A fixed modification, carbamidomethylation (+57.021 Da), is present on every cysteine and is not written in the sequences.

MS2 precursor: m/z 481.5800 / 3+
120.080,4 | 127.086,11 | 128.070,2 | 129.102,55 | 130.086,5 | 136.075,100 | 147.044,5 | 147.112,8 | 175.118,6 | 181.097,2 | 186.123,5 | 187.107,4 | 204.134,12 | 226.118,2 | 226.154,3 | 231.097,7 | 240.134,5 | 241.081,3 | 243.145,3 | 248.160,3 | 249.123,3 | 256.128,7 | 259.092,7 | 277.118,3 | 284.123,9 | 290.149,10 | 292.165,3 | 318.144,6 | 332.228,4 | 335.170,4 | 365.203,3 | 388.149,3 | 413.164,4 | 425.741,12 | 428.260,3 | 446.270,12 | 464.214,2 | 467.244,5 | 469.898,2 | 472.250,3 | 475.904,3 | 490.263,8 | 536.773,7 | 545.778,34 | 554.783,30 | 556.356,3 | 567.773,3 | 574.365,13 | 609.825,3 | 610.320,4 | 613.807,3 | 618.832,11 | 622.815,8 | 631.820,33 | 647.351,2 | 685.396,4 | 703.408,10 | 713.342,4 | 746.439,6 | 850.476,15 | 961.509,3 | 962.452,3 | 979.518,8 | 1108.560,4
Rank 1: [Carbamyl]-YKEEFEKNKGK
Estimated probability: 99%
Mods: carbamylation on the N-terminus
Theoretical neutral mass: 1441.7201 Da
Mass error: -1.4 ppm
Intensity explained: 72%
From protein: LIM and SH3 domain protein 1 (LASP1, Q14847)
Precursor neutral mass: 1441.718 Da
Fragment assignments:
120.080 → F immonium
129.102 → y1-H2O
130.086 → y1-NH3
136.075 → Y immonium
147.112 → y1
186.123 → y2-H2O
187.107 → y2-NH3
204.134 → y2
231.097 → internal-EE-CO
241.081 → internal-EE-H2O
243.145 → internal-KN
249.123 → internal-EF-CO
259.092 → internal-EE
277.118 → internal-EF
318.144 → b2-NH3
332.228 → y3
335.170 → b2
425.741 → y7++
428.260 → y4-H2O
446.270 → y4
464.214 → b3
475.904 → prec-NH3+++
490.263 → y8++
545.778 → y9-H2O++
554.783 → y9++
574.365 → y5
609.825 → y10-H2O++
610.320 → y10-NH3++
618.832 → y10++
685.396 → y6-H2O
703.408 → y6
850.476 → y7
961.509 → y8-H2O
979.518 → y8
1108.560 → y9

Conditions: The sample was taken from Homo sapiens. Digestion: trypsin. The fragmentation method was HCD.